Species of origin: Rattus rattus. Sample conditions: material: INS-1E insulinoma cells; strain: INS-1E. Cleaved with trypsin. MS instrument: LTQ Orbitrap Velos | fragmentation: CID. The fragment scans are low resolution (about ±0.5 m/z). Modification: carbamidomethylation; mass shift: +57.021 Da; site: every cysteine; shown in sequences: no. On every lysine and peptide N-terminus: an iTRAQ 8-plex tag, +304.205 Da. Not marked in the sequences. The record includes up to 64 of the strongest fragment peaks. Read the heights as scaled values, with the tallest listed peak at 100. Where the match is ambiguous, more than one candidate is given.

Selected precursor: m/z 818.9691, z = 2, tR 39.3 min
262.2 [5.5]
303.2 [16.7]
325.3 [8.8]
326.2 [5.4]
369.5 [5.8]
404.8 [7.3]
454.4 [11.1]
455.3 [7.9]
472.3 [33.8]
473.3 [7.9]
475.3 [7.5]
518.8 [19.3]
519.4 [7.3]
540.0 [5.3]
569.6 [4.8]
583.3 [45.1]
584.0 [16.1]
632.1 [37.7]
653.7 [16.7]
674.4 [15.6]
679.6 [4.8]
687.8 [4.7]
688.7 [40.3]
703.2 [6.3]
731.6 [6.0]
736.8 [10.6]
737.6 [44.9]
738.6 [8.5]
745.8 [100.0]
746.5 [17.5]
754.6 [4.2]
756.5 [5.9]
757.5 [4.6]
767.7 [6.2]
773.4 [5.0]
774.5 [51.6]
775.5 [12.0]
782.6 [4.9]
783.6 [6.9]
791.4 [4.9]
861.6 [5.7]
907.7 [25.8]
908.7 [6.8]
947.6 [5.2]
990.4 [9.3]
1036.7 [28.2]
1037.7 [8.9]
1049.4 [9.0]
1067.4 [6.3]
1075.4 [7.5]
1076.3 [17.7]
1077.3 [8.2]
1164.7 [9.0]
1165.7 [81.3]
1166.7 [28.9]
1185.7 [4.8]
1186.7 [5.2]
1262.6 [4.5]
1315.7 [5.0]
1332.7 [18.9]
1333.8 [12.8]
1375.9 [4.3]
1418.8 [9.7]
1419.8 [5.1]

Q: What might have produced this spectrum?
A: KAVEEPLNE (99%)

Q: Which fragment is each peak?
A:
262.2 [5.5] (y2)
303.2 [16.7] (unknown)
325.3 [8.8] (unknown)
326.2 [5.4] (unknown)
369.5 [5.8] (unknown)
404.8 [7.3] (unknown)
454.4 [11.1] (unknown)
455.3 [7.9] (unknown)
472.3 [33.8] (y4)
473.3 [7.9] (y4 iso1)
475.3 [7.5] (unknown)
518.8 [19.3] (unknown)
519.4 [7.3] (unknown)
540.0 [5.3] (unknown)
569.6 [4.8] (unknown)
583.3 [45.1] (b5²⁺ or y5-H2O)
584.0 [16.1] (unknown)
632.1 [37.7] (b6²⁺)
653.7 [16.7] (unknown)
674.4 [15.6] (unknown)
679.6 [4.8] (unknown)
687.8 [4.7] (unknown)
688.7 [40.3] (b7²⁺)
703.2 [6.3] (unknown)
731.6 [6.0] (unknown)
736.8 [10.6] (unknown)
737.6 [44.9] (b1)
738.6 [8.5] (b1 iso1)
745.8 [100.0] (b8²⁺)
746.5 [17.5] (unknown)
754.6 [4.2] (unknown)
756.5 [5.9] (unknown)
757.5 [4.6] (unknown)
767.7 [6.2] (unknown)
773.4 [5.0] (unknown)
774.5 [51.6] (unknown)
775.5 [12.0] (unknown)
782.6 [4.9] (unknown)
783.6 [6.9] (unknown)
791.4 [4.9] (b2-NH3)
861.6 [5.7] (unknown)
907.7 [25.8] (b3)
908.7 [6.8] (b3 iso1)
947.6 [5.2] (unknown)
990.4 [9.3] (unknown)
1036.7 [28.2] (b4)
1037.7 [8.9] (b4 iso1)
1049.4 [9.0] (unknown)
1067.4 [6.3] (unknown)
1075.4 [7.5] (unknown)
1076.3 [17.7] (unknown)
1077.3 [8.2] (unknown)
1164.7 [9.0] (unknown)
1165.7 [81.3] (b5)
1166.7 [28.9] (b5 iso1)
1185.7 [4.8] (unknown)
1186.7 [5.2] (unknown)
1262.6 [4.5] (unknown)
1315.7 [5.0] (unknown)
1332.7 [18.9] (unknown)
1333.8 [12.8] (unknown)
1375.9 [4.3] (b7)
1418.8 [9.7] (unknown)
1419.8 [5.1] (unknown)

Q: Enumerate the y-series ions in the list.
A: y2 and y4.

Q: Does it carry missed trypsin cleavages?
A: Cleavage was missed after K1, for a total of 1.

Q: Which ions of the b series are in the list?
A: b1, b3, b4, b5, b6, b7 and b8.

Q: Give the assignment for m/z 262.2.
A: m/z 262.2, ion y2, the last 2 residues (NE), charge 1+.